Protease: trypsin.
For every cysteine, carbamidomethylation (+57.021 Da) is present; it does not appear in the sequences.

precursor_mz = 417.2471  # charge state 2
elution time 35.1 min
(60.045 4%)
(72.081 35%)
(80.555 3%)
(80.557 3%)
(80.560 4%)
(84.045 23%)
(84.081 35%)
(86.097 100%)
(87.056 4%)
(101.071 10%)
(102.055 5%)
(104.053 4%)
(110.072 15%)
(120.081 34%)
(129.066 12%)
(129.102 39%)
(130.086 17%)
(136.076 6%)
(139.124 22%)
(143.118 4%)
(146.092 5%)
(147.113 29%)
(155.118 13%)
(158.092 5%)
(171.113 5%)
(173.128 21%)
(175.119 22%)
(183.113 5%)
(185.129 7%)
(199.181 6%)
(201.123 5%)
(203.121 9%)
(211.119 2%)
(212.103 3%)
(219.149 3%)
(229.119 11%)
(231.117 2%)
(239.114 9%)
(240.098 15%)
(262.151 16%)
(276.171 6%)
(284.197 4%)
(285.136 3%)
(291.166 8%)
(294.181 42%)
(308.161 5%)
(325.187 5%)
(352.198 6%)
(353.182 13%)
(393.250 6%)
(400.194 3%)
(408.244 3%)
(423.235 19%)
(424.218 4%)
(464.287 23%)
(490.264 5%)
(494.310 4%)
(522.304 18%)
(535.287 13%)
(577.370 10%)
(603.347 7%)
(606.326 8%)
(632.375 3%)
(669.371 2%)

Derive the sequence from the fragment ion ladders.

The precursor appears at m/z 417.2471 with charge 2+; its neutral mass is 832.480 Da.

Here is the y series, read from the C-terminus and starting from water plus a proton (19.018):
y1 147.113: +128.095 = K
y2 294.181: +147.068 = F
y3 393.250: +99.069 = V
y4 464.287: +71.037 = A
y5 577.370: +113.083 = L/I
Final y -> MH+: 256.12 = perhaps Q + Q

From these steps alone: <256.12>LAVFK. Each L may be isoleucine.

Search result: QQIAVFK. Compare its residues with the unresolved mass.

QQ weighs 256.117, for the gap of 256.12.
Its calculated mass is 832.481 Da, and the precursor gives 832.480.

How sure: 99%
Explained peaks:
147.113 y1
294.181 y2
393.250 y3
464.287 y4
577.370 y5
129.102 y1-H2O
130.086 y1-NH3
276.171 y2-H2O
239.114 b2-H2O
240.098 b2-NH3
352.198 b3-H2O
353.182 b3-NH3
423.235 b4-H2O
424.218 b4-NH3
522.304 b5-H2O
669.371 b6-H2O
101.071 a1
408.244 p-H2O++
143.118 internal AV-CO
171.113 internal AV
185.129 internal IA
284.197 internal IAV
72.081 V immonium
84.045 Q-NH3 immonium
84.081 K-NH3 immonium
86.097 L/I immonium
120.081 F immonium